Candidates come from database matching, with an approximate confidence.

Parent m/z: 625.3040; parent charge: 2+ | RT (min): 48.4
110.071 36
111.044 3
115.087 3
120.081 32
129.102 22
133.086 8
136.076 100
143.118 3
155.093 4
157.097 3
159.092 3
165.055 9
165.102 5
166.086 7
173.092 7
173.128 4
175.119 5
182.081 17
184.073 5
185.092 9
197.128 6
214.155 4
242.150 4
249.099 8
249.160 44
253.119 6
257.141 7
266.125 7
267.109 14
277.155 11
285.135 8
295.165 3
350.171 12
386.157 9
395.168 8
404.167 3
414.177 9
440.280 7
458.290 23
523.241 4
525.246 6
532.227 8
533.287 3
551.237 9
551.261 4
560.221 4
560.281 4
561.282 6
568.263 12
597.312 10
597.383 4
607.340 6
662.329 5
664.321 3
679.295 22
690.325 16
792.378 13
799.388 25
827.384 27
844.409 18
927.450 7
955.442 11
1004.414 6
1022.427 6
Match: YLFHEHQLY
Confidence: 99%
Mods: none
Formula: C61H80N14O15
Precursor mass error: +0.6 ppm
Share of listed intensity explained: 62%
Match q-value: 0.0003
Source protein: Chromodomain-helicase-DNA-binding protein 1 (CHD1, O14646)
Residues: 522-530
Fragment matches:
mz,ion
110.071,immonium H
120.081,immonium F
136.076,immonium Y
182.081,y1
214.155,QL-28 internal
242.150,QL internal
249.099,HE-18 internal
249.160,a2
257.141,FH-28 internal
266.125,HQ internal
267.109,HE internal
277.155,b2
285.135,FH internal
295.165,y2
386.157,HEH-18 internal
395.168,EHQ internal
404.167,HEH internal
414.177,FHE internal
532.227,HEHQ internal
533.287,a4
551.237,FHEH internal
560.281,y4
561.282,b4
662.329,a5
690.325,b5
799.388,a6
827.384,b6
927.450,a7
955.442,b7

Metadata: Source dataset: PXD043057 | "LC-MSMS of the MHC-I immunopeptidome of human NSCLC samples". The sample material stems from Homo sapiens. Sample conditions: material: lung tumor tissue; clinical group: non-small cell lung carcinoma; extract: MHC class I immunoprecipitation (W6/32), eluted peptides. The peptides were not produced by a protease digestion step. Spectra from orbitrap.